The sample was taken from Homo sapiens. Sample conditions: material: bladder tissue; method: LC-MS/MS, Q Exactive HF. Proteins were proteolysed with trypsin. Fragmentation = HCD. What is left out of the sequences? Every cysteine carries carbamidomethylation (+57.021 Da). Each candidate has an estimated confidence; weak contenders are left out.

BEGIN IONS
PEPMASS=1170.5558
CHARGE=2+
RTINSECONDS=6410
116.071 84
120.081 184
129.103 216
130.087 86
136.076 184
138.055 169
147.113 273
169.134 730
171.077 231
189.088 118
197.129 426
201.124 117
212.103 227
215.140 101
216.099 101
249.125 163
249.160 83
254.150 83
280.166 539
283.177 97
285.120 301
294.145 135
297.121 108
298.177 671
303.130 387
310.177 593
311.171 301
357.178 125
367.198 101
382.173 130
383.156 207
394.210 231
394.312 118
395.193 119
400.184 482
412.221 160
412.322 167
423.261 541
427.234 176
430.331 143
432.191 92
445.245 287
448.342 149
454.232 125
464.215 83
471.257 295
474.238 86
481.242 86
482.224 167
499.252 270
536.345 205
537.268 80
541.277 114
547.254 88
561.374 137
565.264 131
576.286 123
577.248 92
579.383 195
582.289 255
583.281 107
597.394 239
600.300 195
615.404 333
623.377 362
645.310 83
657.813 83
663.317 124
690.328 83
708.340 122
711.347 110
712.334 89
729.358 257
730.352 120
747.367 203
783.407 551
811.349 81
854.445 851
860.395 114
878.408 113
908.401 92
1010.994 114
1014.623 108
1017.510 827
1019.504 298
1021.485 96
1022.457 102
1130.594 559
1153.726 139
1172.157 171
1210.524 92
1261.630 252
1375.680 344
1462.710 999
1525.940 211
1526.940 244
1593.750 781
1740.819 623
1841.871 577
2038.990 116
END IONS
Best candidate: STNPVTFMSNMLYACSILYK, probability 99%
Calculated monoisotopic mass: 2339.1000 Da | Matched intensity: 74% | Organism: Homo sapiens | Observed mass: 2339.097 Da | Order not fixed by the main ion series: S1-T2
Annotation: y1 at 147.11, y2 at 310.18, y3 at 423.26, y4 at 536.35, y5 at 623.38, y6 at 783.41, y7 at 854.45, y8 at 1017.51, y9 at 1130.59, y10 at 1261.63, y11 at 1375.68, y12 at 1462.71, y13 at 1593.75, y14 at 1740.82, y15 at 1841.87, y17(2+) at 1019.50, b2 at 189.09, b3 at 303.13, b4 at 400.18, b5 at 499.25, b6 at 600.30, b7 at 747.37, b8 at 878.41, b11 at 1210.52, y1-H2O at 129.10, y1-NH3 at 130.09, b2-H2O at 171.08, b3-H2O at 285.12, b4-H2O at 382.17, b4-NH3 at 383.16, b5-H2O at 481.24, b5-NH3 at 482.22, b6-H2O at 582.29, b7-H2O at 729.36, b8-H2O at 860.40, a5 at 471.26, PV-CO internal at 169.13, PV internal at 197.13, VT internal at 201.12, NP internal at 212.10, TN internal at 216.10, TF internal at 249.13, PVT-H2O internal at 280.17, PVT internal at 298.18, NPV internal at 311.17, TNPV internal at 412.22, ACSI internal at 432.19, PVTF internal at 445.25, CSIL internal at 474.24, PVTFM internal at 576.29, PVTFMS internal at 663.32, imm(F) at 120.08, imm(Y) at 136.08